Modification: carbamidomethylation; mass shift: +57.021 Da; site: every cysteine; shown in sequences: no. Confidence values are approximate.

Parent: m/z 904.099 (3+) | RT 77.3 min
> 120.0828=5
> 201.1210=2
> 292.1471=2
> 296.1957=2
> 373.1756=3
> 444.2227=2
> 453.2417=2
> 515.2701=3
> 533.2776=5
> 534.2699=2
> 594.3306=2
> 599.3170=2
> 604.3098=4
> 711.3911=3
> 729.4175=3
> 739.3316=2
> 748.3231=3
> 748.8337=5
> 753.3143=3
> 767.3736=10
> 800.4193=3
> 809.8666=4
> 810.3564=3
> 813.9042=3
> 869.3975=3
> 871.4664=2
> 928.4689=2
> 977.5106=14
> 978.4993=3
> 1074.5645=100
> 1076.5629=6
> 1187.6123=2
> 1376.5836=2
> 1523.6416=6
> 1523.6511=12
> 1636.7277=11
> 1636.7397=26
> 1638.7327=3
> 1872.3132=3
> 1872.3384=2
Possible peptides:
1. VTLYQDAHM(+15.99)EDGFLPPIYQSGGQK - 0.90
Matched intensity: 64%
Backbone bonds with an ion: 8 of 23
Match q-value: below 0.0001
Neutral mass: 2709.275 Da
Residues whose order the peaks leave open: V1-T2, L3-H8, M9-G12, P16-I17, Q19-K24
Assigned peaks:
120.0828: imm(F)
201.1210: b2
296.1957: b3-H2O
594.3306: y11^2+
604.3098: y6
753.3143: b13-H2O^2+
767.3736: y7
809.8666: b14-H2O^2+
810.3564: b14-NH3^2+
928.4689: b8
977.5106: y9
1074.5645: y10
1376.5836: b12
1523.6511: b13
1636.7277: b14

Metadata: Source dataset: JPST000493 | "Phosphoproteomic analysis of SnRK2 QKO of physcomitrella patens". Peptides were produced with trypsin as the protease. Acquisition was done on TripleTOF 5600.